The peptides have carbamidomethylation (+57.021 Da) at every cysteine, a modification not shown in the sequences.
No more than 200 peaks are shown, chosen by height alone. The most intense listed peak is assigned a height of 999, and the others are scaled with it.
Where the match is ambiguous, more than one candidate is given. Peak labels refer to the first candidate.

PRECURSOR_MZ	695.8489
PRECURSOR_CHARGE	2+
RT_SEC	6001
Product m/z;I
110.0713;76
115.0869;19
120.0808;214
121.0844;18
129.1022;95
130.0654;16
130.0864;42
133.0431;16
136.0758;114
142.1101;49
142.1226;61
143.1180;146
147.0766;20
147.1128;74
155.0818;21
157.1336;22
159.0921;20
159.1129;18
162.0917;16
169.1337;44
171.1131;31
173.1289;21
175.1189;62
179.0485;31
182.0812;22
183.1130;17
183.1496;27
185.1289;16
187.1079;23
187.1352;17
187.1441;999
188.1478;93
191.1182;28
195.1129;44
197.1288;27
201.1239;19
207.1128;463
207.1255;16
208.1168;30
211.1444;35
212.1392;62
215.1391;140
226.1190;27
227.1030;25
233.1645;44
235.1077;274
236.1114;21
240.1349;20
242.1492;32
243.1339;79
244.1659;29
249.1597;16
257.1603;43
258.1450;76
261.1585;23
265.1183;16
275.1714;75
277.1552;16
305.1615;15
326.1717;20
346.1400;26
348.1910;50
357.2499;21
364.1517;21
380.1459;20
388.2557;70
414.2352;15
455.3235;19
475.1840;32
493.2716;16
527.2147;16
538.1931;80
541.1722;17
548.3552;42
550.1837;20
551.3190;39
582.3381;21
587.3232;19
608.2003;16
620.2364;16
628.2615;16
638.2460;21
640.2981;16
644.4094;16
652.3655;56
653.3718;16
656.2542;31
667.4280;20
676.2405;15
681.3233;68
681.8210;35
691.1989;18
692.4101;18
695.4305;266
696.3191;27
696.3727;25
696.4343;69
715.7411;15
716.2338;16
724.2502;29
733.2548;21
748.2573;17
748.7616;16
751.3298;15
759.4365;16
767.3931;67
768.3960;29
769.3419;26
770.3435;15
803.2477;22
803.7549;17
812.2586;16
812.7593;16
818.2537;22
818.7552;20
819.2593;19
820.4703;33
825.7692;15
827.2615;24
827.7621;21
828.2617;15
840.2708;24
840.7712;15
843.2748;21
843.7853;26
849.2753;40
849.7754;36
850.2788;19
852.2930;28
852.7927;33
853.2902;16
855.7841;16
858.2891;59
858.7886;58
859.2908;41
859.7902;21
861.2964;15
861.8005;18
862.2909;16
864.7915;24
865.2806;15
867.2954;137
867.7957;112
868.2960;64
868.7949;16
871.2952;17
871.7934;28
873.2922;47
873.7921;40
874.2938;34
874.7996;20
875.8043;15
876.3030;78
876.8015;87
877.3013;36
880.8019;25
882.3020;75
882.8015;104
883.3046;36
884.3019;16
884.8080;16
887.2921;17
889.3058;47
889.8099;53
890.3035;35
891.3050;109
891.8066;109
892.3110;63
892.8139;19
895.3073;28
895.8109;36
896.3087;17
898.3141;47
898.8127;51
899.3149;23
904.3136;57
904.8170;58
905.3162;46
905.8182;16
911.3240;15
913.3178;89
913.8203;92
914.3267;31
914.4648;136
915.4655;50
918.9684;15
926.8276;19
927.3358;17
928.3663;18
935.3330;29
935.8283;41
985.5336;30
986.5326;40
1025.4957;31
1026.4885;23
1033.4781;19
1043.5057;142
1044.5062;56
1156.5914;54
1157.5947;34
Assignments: y1 at 147.11, y2 at 275.17, y3 at 388.26, y4 at 551.32, y5 at 652.37, y6 at 767.39, y7 at 914.46, y8 at 1043.51, y9 at 1156.59, b2 at 235.11, b3 at 348.19, y1-H2O at 129.10, y1-NH3 at 130.09, y2-H2O at 257.16, y2-NH3 at 258.15, y8-H2O at 1025.50, a2 at 207.11, internal-FDT-H2O at 346.14, internal-FDT at 364.15, internal-DTY at 380.15, internal-FDTY at 527.21, immonium F at 120.08, immonium Y at 136.08, immonium F isotope at 121.08, a2 isotope at 208.12, b2 isotope at 236.11, y5 isotope at 653.37, y6 isotope at 768.40, y7 isotope at 915.47, y8 isotope at 1044.51, y9 isotope at 1157.59
Proposed sequence: SFIEFDTYIQK
Confidence: 99%
Alternative assignments: n/a
Mods: none
Formula: C66H95N13O20
Theoretical neutral mass: 1389.6816 Da
Error: +1.2 ppm
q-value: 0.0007
Protein: Vesicle-trafficking protein SEC22b (SEC22B, F1MLE8)
Position in protein: 111-121
Organism: Bos taurus
Observed mass: 1389.683 Da
Termini: one end was not made by the enzyme

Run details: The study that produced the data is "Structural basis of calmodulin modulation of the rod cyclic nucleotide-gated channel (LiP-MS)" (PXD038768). Sample species: Bos taurus. Sample details: material: rod outer segment membranes. Cleaved with trypsin. Acquisition details: instrument Orbitrap Exploris 480, fragmentation HCD.